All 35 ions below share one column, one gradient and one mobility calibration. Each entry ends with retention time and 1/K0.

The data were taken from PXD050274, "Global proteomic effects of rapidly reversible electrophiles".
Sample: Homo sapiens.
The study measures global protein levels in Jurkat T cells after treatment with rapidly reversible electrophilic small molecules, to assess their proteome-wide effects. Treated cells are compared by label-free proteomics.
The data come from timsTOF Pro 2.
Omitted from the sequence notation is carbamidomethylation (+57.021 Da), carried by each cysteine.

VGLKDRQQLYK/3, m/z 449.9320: 18.5 min, 1/K0 0.741
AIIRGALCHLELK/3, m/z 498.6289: 28.8 min, 1/K0 0.795
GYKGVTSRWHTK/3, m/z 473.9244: 16.0 min, 1/K0 0.758
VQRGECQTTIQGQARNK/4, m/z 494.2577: 13.5 min, 1/K0 0.784
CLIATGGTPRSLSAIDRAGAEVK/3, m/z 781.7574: 29.1 min, 1/K0 1.041
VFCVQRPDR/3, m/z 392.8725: 20.8 min, 1/K0 0.730
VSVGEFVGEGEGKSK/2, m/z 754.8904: 26.6 min, 1/K0 1.082
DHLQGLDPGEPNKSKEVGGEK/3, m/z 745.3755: 19.3 min, 1/K0 0.963
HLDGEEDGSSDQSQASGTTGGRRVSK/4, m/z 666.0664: 13.5 min, 1/K0 0.895
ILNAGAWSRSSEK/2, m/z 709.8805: 23.5 min, 1/K0 1.023
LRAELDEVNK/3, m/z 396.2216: 20.8 min, 1/K0 0.704
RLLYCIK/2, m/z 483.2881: 24.8 min, 1/K0 0.855
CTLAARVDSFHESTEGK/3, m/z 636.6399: 23.6 min, 1/K0 0.893
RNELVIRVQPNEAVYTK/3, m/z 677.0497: 27.2 min, 1/K0 0.929
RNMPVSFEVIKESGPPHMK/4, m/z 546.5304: 28.5 min, 1/K0 0.837
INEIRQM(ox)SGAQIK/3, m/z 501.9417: 18.1 min, 1/K0 0.795
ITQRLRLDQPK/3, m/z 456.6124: 19.3 min, 1/K0 0.784
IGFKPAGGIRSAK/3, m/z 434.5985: 20.0 min, 1/K0 0.812
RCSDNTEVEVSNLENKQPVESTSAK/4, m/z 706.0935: 23.7 min, 1/K0 0.960
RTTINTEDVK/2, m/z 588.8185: 16.0 min, 1/K0 0.884
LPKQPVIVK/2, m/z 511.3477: 21.7 min, 1/K0 0.878
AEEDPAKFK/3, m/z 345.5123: 16.8 min, 1/K0 0.713
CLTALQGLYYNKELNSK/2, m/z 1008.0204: 33.6 min, 1/K0 1.208
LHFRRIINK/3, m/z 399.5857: 18.5 min, 1/K0 0.713
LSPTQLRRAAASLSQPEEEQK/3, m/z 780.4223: 28.5 min, 1/K0 0.951
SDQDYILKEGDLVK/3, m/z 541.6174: 30.5 min, 1/K0 0.839
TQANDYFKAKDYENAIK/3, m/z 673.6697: 26.7 min, 1/K0 0.937
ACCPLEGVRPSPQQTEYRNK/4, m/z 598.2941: 22.6 min, 1/K0 0.907
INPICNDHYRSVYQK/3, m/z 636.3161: 22.3 min, 1/K0 0.880
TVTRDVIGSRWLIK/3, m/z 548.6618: 30.4 min, 1/K0 0.872
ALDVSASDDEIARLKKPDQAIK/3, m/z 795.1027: 27.9 min, 1/K0 1.048
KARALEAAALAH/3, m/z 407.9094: 19.0 min, 1/K0 0.773
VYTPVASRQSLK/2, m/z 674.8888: 20.7 min, 1/K0 0.989
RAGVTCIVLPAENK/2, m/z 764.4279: 27.1 min, 1/K0 1.012
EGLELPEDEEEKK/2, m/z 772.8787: 24.7 min, 1/K0 1.022